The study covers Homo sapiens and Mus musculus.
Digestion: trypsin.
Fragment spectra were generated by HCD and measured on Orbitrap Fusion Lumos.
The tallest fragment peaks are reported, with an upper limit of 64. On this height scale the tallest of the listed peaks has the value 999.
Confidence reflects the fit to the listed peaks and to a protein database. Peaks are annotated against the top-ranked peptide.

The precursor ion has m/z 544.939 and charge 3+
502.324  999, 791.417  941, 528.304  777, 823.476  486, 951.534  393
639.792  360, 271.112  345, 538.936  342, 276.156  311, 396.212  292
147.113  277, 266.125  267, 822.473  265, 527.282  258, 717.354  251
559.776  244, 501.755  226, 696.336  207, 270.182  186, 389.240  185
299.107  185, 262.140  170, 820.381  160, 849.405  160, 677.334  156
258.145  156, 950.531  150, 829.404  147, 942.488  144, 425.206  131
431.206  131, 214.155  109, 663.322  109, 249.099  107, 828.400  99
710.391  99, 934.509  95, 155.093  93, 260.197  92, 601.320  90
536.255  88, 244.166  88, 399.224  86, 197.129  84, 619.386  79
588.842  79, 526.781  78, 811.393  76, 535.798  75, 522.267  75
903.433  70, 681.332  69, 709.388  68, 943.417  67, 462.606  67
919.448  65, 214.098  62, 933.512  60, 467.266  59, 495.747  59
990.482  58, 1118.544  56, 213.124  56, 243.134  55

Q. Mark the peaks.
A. 147.113 y1, 214.155 a2, 262.140 y2, 495.747 y9^2, 538.936 precursor-H2O^3, 559.776 y11^2, 639.792 y12^2, 677.334 b13-H2O^2, 696.336 y13^2, 820.381 y7, 919.448 y8, 990.482 y9, 1118.544 y11

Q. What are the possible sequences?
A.
  QLLC(cam)GAAVGTREDDK | 99%
Probably co-isolated: HQLSQSFLK, charge 2, m/z 544.30; its peaks: 260.197 y2, 266.125 b2, 681.332 b6, 709.388 y6, 822.473 y7, 828.400 b7, 950.531 y8